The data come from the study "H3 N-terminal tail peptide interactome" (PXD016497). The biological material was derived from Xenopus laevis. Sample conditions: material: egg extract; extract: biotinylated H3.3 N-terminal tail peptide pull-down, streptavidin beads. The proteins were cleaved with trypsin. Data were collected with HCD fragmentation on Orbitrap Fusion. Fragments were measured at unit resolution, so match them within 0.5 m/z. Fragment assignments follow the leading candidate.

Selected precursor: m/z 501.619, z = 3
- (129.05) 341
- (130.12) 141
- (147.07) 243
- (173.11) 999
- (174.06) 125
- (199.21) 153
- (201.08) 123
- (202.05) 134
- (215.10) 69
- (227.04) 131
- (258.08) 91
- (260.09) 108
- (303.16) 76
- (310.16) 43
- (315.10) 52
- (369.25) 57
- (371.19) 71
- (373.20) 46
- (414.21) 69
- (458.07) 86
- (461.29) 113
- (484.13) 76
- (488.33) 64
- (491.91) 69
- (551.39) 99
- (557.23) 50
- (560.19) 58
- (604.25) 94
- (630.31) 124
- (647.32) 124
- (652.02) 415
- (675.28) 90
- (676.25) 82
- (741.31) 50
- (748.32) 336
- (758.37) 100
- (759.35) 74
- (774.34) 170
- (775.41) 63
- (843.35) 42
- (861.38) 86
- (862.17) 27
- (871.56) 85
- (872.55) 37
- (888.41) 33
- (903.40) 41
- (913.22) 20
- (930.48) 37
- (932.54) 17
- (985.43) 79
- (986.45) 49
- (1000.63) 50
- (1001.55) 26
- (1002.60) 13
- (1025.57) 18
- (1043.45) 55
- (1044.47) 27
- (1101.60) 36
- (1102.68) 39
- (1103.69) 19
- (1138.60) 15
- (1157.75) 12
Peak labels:
129.05: y1-H2O
147.07: y1
173.11: a2
201.08: b2
260.09: y2 or a3
373.20: y3
491.91: y8-H2O^2
551.39: y9^2
604.25: a6
630.31: y5
652.02: y11^2
758.37: y6
871.56: y7
872.55: y7+i
985.43: b9-NH3
986.45: b9-NH3+i
1000.63: y8
1001.55: y8+i
1101.60: y9
Best hit: SLSNTELKEQLLK
Reliability: 99%
Elemental formula: C65H115N17O23 | Share of listed intensity explained: 50% | Measured neutral mass: 1501.835 Da | Stretches of unproven order: S1-L2, S3-N4, E9-Q10